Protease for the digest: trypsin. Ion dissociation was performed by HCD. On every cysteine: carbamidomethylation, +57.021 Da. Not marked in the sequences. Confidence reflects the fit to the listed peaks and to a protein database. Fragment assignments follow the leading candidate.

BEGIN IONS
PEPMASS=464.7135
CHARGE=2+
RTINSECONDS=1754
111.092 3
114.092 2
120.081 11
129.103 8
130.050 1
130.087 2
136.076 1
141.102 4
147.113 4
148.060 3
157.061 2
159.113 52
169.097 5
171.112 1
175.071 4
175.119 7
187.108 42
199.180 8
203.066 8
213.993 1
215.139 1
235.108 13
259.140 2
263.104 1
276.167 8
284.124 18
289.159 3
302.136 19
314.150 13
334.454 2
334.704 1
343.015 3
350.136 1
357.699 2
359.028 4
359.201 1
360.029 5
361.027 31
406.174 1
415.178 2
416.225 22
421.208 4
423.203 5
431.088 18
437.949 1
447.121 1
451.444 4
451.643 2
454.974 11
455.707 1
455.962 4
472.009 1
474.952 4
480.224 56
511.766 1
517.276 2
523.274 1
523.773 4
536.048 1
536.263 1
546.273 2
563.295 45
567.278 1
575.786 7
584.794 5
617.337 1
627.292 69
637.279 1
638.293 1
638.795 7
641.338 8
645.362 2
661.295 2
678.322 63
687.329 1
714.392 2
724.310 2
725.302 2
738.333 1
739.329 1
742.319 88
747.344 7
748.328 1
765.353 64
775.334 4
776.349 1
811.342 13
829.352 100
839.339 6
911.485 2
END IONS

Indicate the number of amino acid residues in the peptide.
Number of residues: 8.

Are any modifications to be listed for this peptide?
Yes, as follows: oxidation on M6.

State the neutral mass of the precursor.
Applying (m/z − 1.00728) × 2 yields 927.412 Da.

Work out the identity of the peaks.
{"y_7": 829.352, "y_6": 742.319, "y_5": 627.292, "y_7-CH4SO": 765.353, "y_6-CH4SO": 678.322, "y_4": 480.224, "a_2": 159.113, "y_5-CH4SO": 563.295, "b_2": 187.108, "y_4-CH4SO": 416.225, "b_3": 302.136, "b_3-H2O": 284.124, "internal-DF-CO": 235.108, "y_5++": 314.150, "y_7-H2O": 811.342, "immonium F": 120.081, "internal-SD": 203.066, "y_2": 276.167, "y_1": 175.119, "y_3": 423.203, "b_2-H2O": 169.097, "internal-SD-CO": 175.071, "y_2-NH3": 259.140, "y_6-H2O": 724.310, "y_7++": 415.178, "internal-DF": 263.104, "y_3-CH4SO": 359.201, "internal-SDF": 350.136, "y_3-NH3": 406.174, "prec-H2O++": 455.707}

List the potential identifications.
VSDFGM[Oxidation]TR
Posterior probability: 99%
Not ruled out: n/a

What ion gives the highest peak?
Assignment for m/z 829.352: y_7, i.e. the last 7 residues (SDFGMTR), charge 1+.

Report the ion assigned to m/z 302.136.
The peak at m/z 302.136 belongs to b_3, i.e. the first 3 residues (VSD), charge 1+.

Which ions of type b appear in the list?
b2 and b3.